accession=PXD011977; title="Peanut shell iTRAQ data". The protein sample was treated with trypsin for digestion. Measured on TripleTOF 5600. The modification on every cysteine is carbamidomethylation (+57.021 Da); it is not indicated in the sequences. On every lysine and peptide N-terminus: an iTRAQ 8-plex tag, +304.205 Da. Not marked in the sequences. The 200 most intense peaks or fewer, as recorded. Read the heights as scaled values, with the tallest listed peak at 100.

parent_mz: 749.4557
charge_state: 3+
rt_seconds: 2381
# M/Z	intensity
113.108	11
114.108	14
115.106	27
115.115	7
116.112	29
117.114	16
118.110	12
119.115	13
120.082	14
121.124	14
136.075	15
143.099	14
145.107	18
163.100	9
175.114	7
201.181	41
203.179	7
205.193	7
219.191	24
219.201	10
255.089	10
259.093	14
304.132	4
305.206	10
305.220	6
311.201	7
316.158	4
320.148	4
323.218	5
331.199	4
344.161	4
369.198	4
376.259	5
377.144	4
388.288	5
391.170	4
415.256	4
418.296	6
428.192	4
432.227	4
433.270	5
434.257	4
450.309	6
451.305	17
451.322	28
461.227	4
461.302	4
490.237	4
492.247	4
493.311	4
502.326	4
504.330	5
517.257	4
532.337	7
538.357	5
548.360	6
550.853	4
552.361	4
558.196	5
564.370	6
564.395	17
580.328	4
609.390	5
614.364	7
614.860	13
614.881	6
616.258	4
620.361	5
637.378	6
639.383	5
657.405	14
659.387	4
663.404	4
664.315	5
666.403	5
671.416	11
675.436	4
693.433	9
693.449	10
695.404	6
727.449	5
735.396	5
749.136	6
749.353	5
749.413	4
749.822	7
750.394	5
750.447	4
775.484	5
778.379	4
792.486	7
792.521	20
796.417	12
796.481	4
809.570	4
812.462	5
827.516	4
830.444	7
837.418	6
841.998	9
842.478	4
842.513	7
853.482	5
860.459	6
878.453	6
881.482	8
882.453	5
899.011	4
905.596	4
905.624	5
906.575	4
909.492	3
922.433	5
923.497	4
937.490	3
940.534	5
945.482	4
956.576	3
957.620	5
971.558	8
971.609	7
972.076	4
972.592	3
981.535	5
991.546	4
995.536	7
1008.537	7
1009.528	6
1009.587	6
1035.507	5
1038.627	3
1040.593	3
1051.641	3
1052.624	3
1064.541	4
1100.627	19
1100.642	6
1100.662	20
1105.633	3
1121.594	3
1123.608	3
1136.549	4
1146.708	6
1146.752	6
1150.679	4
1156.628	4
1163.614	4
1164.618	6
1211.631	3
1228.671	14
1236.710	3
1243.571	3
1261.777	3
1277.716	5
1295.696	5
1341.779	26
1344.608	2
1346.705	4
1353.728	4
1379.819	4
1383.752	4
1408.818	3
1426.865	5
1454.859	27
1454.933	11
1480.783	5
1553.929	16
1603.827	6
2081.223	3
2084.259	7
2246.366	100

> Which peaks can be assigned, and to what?
y1 +K (451.322), y2 +L (564.395), y3 +E (693.449), y4 +V (792.521), y5 +L (905.596), y7 +QL (1146.752), y8 +D (1261.777), y9 +F (1408.818), b3++ +TKF (493.311), b4 +D (1100.662), b5++ +Q (614.860), b6 +L (1341.779), b6++ (671.416), b7 +L (1454.859), b8 +V (1553.929), b9++ +E (841.998), y3-H2O (675.436), y4-NH3 (775.484), a3 (957.620), int(KFD) (695.404), reporter (113.108), reporter (114.108), reporter (115.106), reporter (115.115), reporter (116.112), reporter (117.114), reporter (118.110), reporter (119.115)

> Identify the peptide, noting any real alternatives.
1. TKFDQLLVELK (confidence 99%)

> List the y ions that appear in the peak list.
y1, y2, y3, y4, y5, y7, y8 and y9.